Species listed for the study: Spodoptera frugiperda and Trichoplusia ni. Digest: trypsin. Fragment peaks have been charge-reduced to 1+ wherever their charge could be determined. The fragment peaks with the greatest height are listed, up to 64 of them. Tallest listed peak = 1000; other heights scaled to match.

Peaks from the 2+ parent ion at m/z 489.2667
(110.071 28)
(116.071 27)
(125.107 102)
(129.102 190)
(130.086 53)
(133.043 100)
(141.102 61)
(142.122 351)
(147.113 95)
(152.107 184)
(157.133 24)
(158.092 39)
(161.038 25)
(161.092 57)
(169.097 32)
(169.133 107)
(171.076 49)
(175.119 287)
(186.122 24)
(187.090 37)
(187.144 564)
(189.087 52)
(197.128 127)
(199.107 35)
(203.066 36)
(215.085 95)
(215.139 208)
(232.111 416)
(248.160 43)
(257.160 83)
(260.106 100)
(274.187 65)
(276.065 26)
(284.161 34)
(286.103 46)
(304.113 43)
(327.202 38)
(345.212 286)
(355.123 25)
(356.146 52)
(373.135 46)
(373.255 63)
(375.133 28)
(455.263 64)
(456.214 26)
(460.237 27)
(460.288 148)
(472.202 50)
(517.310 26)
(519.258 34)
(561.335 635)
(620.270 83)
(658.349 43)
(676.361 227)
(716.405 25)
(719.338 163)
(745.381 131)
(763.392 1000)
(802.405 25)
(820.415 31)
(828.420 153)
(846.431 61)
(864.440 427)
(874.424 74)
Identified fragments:
- 175.119: y(1)
- 274.187: y(2)
- 373.255: y(3)
- 460.288: y(4)
- 561.335: y(5)
- 676.361: y(6)
- 763.392: y(7)
- 864.440: y(8)
- 215.139: b(2)
- 158.092: y(1)-NH3
- 257.160: y(2)-NH3
- 658.349: y(6)-H2O
- 745.381: y(7)-H2O
- 846.431: y(8)-H2O
- 197.128: b(2)-H2O
- 284.161: b(3)-H2O
- 187.144: a(2)
- 161.092: int TS-CO
- 171.076: int TS-H2O
- 189.087: int TS
- 203.066: int SD
- 286.103: int TSD-H2O
- 304.113: int TSD
Suggested sequence: LTSDTSVVR (0.99)
Formula: C40H72N12O16; Monoisotopic mass: 976.5189 Da; Error: -0.1 ppm; Bond coverage: 8 of 8; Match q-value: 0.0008; Residues the ladder does not order: none